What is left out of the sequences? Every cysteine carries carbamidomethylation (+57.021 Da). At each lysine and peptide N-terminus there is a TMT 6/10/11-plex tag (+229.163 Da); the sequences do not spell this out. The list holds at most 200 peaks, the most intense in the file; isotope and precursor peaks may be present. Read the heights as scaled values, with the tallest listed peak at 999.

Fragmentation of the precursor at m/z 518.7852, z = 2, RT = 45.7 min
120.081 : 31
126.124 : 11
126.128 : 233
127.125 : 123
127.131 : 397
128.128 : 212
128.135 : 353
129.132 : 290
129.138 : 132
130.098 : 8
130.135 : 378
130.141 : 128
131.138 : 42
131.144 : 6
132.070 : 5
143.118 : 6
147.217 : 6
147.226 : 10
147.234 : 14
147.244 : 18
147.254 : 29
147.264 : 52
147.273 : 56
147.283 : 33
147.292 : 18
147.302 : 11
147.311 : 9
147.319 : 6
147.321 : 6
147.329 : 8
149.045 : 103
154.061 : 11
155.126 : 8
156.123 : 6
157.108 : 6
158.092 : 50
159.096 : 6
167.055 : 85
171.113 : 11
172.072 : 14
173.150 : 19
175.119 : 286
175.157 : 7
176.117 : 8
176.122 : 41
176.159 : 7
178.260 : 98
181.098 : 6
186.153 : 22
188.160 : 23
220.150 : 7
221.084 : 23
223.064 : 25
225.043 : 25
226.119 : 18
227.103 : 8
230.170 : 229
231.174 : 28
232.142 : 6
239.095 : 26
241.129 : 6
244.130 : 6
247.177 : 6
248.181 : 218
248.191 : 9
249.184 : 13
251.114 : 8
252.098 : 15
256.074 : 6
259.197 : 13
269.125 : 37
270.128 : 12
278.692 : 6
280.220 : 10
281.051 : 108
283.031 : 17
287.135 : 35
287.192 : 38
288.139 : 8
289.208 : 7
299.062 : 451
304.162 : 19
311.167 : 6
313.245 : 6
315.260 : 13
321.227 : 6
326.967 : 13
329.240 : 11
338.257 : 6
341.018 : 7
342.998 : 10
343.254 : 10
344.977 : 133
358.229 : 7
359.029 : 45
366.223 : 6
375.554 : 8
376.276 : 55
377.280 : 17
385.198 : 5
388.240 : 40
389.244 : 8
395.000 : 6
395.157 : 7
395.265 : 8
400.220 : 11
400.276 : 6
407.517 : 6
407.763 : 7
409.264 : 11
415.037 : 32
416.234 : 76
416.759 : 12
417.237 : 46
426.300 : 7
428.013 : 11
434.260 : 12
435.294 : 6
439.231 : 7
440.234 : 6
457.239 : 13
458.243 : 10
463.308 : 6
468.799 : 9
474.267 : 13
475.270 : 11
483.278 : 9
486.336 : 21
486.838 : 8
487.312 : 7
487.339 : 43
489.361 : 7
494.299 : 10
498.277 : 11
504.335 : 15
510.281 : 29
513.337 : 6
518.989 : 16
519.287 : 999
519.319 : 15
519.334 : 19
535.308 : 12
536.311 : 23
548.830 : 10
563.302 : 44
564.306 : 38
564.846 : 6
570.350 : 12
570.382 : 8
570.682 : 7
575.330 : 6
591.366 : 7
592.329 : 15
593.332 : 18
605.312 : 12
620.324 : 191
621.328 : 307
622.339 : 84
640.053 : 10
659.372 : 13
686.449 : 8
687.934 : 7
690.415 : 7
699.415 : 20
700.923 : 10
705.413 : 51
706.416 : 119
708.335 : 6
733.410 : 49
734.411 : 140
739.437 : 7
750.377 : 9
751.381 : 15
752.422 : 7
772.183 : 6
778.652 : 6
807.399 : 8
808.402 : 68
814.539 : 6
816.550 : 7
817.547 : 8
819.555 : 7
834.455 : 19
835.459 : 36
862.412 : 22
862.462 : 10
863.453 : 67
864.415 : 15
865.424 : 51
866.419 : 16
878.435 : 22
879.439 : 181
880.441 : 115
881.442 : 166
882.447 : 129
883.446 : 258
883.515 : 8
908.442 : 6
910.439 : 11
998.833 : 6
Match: GEFGLER
Chance of being right: 0.99
Modified residues: only the fixed ones
Calculated mass: 1035.5552 Da
Precursor error: +0.6 ppm
Bonds covered: 6 of 6
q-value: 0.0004
Protein match: Thymidylate kinase (Dtymk, A0A8C2QBX0)
Location: 144-150
Organism: Cricetulus griseus
Residues whose order the peaks leave open: none
Annotation:
Imm-F 120.08
reporter 126.12
reporter 126.13
reporter 127.13
reporter 127.13
reporter 128.13
reporter 128.14
reporter 129.13
reporter 129.14
reporter 130.14
reporter 130.14
reporter 131.14
reporter 131.14
y1-H2O 157.11
y1-NH3 158.09
y1-NH3 isotope 159.10
y1 175.12
y1 isotope 176.12
intact tag 230.17
intact tag isotope 231.17
a1 259.20
y2-NH3 287.14
b1 287.19
y2-NH3 isotope 288.14
y2 304.16
a2 388.24
a2 isotope 389.24
y3-NH3 400.22
b2 416.23
b2 isotope 417.24
y4-NH3 457.24
y4 474.27
a3 535.31
b3 563.30
a4 592.33
b4 620.32
a5 705.41
b5 733.41
y6 750.38

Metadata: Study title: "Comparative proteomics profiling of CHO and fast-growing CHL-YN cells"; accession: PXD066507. The sample was taken from Cricetulus griseus. Sample conditions: tmt channels: CHO-K1-IgG cells, CHL-YN-IgG cells, lung tissue (triplicates); fraction: 23. The protease here was trypsin. Peptides were fragmented with HCD and the spectra were recorded on Orbitrap Fusion Lumos.